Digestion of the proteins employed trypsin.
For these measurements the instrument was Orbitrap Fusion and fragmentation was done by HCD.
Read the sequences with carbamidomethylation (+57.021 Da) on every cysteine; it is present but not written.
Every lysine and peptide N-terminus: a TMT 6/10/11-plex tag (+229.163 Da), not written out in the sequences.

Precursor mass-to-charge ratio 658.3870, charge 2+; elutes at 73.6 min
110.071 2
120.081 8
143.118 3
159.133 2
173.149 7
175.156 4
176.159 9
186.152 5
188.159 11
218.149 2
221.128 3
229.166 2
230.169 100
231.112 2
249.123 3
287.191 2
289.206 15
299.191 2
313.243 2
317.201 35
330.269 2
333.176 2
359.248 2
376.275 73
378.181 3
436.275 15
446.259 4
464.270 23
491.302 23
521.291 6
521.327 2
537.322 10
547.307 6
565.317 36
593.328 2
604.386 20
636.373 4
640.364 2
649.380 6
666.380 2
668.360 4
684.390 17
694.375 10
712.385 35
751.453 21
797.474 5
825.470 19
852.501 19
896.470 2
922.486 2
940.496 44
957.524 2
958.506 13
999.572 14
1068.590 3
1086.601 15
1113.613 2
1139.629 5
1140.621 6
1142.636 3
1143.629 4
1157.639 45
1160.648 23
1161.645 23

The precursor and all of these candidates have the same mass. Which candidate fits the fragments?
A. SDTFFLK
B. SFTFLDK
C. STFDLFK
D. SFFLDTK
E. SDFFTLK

Option B: SFTFLDK. Matched b and y ions per candidate: 4 for A, 12 for B, 6 for C, 6 for D and 4 for E.

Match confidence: 99%
Assignments:
230.169,cleaved tag
376.275,y1+
940.496,b6+
565.317,b3+
712.385,b4+
317.201,b1+
491.302,y2+
464.270,b2+
751.453,y4+
604.386,y3+
825.470,b5+
852.501,y5+
684.390,a4+
436.275,a2+
289.206,a1+
999.572,y6+
537.322,a3+
694.375,b4-H2O+
120.081,immonium F
547.307,b3-H2O+
649.380,precursor-H2O++
797.474,a5+
446.259,b2-H2O+
249.123,FT internal
221.128,FT-CO internal
922.486,b6-H2O+
231.112,FT-H2O internal
359.248,y1-NH3+